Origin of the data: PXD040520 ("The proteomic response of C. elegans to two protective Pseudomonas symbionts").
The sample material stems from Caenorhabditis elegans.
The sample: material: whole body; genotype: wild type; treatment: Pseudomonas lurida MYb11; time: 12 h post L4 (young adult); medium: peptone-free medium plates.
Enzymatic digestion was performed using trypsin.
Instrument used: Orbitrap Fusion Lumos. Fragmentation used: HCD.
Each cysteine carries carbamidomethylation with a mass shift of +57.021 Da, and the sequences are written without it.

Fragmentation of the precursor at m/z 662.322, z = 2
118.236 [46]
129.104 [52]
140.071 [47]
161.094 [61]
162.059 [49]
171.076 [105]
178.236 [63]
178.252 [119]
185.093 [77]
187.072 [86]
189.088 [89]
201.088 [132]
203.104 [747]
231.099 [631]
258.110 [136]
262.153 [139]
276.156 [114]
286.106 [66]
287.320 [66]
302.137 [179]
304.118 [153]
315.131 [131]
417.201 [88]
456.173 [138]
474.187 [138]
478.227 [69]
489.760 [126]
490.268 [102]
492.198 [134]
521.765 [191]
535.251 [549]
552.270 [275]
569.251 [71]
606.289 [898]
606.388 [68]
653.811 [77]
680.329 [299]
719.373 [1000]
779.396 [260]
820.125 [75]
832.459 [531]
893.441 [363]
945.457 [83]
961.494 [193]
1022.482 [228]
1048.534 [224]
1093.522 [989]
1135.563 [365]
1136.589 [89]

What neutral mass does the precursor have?
The neutral mass is 1322.629 Da, from (m/z − 1.00728) × 2.

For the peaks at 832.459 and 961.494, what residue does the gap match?
Subtraction gives 129.035, which matches the residue mass of glutamate (E) (129.043).

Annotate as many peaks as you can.
y2 +SR (262.153), y4 +SE (478.227), y5 +G (535.251), y6 +A (606.289), y7 +I (719.373), y8 +I (832.459), y9 +E (961.494), y10 +S (1048.534), y11 +S (1135.563), b2 +ST (189.088), b5 +SSE (492.198), b2-H2O (171.076), b3-H2O (258.110), b5-H2O (474.187), a2 (161.094), prec-NH3++ (653.811), SSE-H2O internal (286.106), SSE internal (304.118), SSEI internal (417.201)

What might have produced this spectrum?
STSSEIIAGSESR
Conf.: very strong, 99%
Runners-up: -
Probably co-isolated: TEAENVQFEEK/2 at m/z 662.31, with b2 (231.099), y2 (276.156), b3 (302.137), y4 (552.270), y5 (680.329), y6 (779.396), y7 (893.441), y8 (1022.482), y9 (1093.522)